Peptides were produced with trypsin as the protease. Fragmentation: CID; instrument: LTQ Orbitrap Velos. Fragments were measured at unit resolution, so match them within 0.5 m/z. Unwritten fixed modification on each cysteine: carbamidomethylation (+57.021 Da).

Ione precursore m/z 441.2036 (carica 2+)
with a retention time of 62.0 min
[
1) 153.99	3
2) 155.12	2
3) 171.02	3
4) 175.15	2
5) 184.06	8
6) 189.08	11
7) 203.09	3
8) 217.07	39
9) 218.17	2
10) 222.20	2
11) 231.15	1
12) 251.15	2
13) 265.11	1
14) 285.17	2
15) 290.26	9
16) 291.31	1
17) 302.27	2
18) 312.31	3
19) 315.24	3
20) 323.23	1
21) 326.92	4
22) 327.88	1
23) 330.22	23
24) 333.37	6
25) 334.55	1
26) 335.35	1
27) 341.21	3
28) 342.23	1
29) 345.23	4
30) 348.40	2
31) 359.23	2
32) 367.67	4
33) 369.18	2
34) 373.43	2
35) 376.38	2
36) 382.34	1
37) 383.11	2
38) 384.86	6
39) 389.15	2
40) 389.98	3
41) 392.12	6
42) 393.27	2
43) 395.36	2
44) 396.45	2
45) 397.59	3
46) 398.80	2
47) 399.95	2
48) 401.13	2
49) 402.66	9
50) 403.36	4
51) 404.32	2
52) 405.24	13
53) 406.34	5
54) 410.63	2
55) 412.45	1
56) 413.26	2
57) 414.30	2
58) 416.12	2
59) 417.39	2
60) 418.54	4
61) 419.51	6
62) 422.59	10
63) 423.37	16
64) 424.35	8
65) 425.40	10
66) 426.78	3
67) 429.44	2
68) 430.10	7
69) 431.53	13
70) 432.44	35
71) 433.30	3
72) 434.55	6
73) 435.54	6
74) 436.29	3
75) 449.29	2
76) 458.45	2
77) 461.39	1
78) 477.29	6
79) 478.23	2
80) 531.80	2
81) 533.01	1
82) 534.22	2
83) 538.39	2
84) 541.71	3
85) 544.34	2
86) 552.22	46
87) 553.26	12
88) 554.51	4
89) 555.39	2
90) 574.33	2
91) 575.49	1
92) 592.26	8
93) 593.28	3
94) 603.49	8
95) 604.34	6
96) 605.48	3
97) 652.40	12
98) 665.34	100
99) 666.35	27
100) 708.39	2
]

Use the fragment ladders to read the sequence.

The precursor has m/z 441.2036 and charge 2+, which gives a neutral mass of 880.393 Da.

The y series goes from the C-terminus, and its starting value is water plus a proton (19.018):
y1 175.15: +156.13 = R
y2 290.26: +115.11 = D
y3 405.24: +114.98 = D
y4 552.22: +146.98 = F
y5 665.34: +113.12 = L/I
Subtracting the last y ion from MH+: 216.06 = maybe D + T, or E + S; order not shown

Here is the b series, read from the N-terminus and starting from a proton (1.007):
b2 217.07: +216.06 = maybe D + T, or E + S; order not shown
b3 330.22: +113.15 = L/I
b4 477.29: +147.07 = F
b5 592.26: +114.97 = D
Whole peptide (MH+, less water) minus the last b ion: 271.13 = maybe D + R; order not shown

Putting the steps together: <216.06>LFDDR. This is not a full sequence. Read L as L or I.

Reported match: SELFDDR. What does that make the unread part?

- SE: calculated 216.075, observed 216.06
Calculated mass 880.393 Da; observed 880.393 Da.

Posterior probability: 99%
Peak assignments: y5 = 665.34 | y4 = 552.22 | b2 = 217.07 | precursor-18^2 = 432.44 | y5 isotope = 666.35 | b3 = 330.22 | y3 = 405.24 | y4 isotope = 553.26 | a2 = 189.08 | y2 = 290.26 | b5 = 592.26 | b4 = 477.29 | y3 isotope = 406.34 | b5 isotope = 593.28 | y1 = 175.15 | b5-18 = 574.33 | b4 isotope = 478.23